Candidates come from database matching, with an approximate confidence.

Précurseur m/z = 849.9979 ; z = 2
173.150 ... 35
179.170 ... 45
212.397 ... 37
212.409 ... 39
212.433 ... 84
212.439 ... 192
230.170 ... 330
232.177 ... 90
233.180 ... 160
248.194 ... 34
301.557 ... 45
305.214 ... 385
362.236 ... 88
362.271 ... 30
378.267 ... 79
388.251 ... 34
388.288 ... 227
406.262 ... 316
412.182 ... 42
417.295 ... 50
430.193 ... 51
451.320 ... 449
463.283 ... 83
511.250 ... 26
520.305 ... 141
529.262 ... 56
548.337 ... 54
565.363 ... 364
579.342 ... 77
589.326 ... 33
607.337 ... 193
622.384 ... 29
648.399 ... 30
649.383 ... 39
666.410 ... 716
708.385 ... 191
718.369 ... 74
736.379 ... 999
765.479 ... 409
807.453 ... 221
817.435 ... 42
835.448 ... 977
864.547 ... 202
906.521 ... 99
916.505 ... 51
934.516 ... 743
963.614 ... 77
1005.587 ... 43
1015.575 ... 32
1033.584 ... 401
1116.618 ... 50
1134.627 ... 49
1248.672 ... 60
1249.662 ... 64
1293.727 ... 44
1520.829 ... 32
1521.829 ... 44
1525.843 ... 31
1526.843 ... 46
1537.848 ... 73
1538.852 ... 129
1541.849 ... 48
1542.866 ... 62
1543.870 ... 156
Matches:
1. [+304.2071]-TGGSEVVVTNK[+304.2071] (confidence 0.99)
Elemental formula: C61[13C]14H129N15[15N]4O24
Calculated monoisotopic mass: 1697.9809 Da
Error: +0.2 ppm
Explained intensity: 76%
Cleavages seen: 10 of 10
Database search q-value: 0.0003
Order not shown by the fragments: none
Fragment annotation:
m/z 451.320: y1
m/z 565.363: y2
m/z 666.410: y3
m/z 765.479: y4
m/z 864.547: y5
m/z 963.614: y6
m/z 1293.727: y10
m/z 406.262: b1
m/z 463.283: b2
m/z 520.305: b3
m/z 607.337: b4
m/z 736.379: b5
m/z 835.448: b6
m/z 934.516: b7
m/z 1033.584: b8
m/z 1134.627: b9
m/z 1248.672: b10
m/z 548.337: y2-NH3
m/z 648.399: y3-H2O
m/z 649.383: y3-NH3
m/z 589.326: b4-H2O
m/z 718.369: b5-H2O
m/z 817.435: b6-H2O
m/z 916.505: b7-H2O
m/z 1015.575: b8-H2O
m/z 1116.618: b9-H2O
m/z 378.267: a1
m/z 579.342: a4
m/z 708.385: a5
m/z 807.453: a6
m/z 906.521: a7
m/z 1005.587: a8
m/z 305.214: whole tag

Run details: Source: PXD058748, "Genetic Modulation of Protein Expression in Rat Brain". The sample comes from Rattus norvegicus. Sample details: material: whole brain. The proteins were cleaved with trypsin. How were the spectra acquired? On Orbitrap Fusion, using HCD.